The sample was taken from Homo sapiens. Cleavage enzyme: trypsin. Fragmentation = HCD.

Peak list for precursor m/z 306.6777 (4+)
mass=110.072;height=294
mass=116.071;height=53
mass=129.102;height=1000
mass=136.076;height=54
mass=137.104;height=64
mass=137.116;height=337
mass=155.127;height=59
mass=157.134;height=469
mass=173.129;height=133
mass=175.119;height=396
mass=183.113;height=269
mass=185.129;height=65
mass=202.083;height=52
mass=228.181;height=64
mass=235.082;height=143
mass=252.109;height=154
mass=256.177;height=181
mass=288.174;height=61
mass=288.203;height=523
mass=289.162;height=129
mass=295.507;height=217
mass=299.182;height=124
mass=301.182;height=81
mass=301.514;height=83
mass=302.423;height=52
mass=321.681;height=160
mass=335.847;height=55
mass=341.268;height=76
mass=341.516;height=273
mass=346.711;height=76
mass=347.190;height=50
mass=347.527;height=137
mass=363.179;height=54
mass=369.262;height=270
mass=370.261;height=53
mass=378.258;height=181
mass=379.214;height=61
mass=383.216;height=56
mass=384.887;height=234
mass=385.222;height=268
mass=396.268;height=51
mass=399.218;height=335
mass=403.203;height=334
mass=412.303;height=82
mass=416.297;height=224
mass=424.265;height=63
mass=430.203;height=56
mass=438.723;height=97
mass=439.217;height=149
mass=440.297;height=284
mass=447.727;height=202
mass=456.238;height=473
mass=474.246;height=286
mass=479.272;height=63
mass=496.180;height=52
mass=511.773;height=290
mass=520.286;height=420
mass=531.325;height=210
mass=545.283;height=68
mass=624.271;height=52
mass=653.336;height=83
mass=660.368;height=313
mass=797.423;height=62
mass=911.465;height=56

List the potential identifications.
ALKNHEDKIR
Confidence in the match: 99%

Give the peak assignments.
mz,ion
110.072,imm. H
157.134,a2
175.119,y1
185.129,b2
252.109,int(NH)
288.203,y2
302.423,p-NH3^4
321.681,y5-H2O^2
347.190,b6^2
384.887,y9^3
385.222,y9^3+i
399.218,y6^2
416.297,y3
447.727,y7-NH3^2
456.238,y7^2
496.180,int(NHED)
511.773,y8-NH3^2
520.286,y8^2
531.325,y4
660.368,y5
797.423,y6
911.465,y7
Likely co-fragmented peptide: RVIAANNR (3+), giving b2 256.177, y2 289.162, b3 369.262, y3 403.203, b4 440.297, y5 545.283